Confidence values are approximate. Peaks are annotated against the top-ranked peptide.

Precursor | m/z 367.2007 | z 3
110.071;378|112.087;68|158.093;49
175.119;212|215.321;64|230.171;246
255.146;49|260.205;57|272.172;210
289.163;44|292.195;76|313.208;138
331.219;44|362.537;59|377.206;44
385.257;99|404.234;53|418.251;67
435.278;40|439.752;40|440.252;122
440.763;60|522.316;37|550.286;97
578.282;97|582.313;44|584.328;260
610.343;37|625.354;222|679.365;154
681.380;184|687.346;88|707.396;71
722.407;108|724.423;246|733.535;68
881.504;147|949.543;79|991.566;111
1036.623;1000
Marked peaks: {"110.07": "imm H", "112.09": "imm R-NH3", "158.09": "y1-NH3", "175.12": "y1", "230.17": "intact tag", "255.15": "y2-NH3", "272.17": "y2", "331.22": "b1", "385.26": "y3", "418.25": "b2", "522.32": "y4", "550.29": "a3", "578.28": "b3"}
Top hit: (tmt)-TSC(cam)HLPR, 0.99
Modifications: a TMT 6/10/11-plex tag on the N-terminus and carbamidomethylation on C3
Explained intensity: 31%
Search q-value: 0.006
Source protein: Abasic site processing protein HMCES (HMCES, Q96FZ2)
Residues the ladder does not order: none

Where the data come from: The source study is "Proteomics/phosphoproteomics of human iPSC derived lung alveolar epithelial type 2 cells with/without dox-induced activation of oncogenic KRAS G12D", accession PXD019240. The sample was sourced from Homo sapiens. Sample details: strain: iPSC line with NKX2-1 GFP and SFTPC tdTomato reporters; material: iPSC-derived alveolar epithelial type 2 cells; genotype: doxycycline-inducible KRAS G12D in AAVS1; extract: whole proteome; tmt mix: doxycycline vs vehicle. Protein digestion was performed with trypsin. Instrument of acquisition: Q Exactive HF-X. Fragment m/z values are singly charged equivalents where a charge could be assigned, and as recorded otherwise.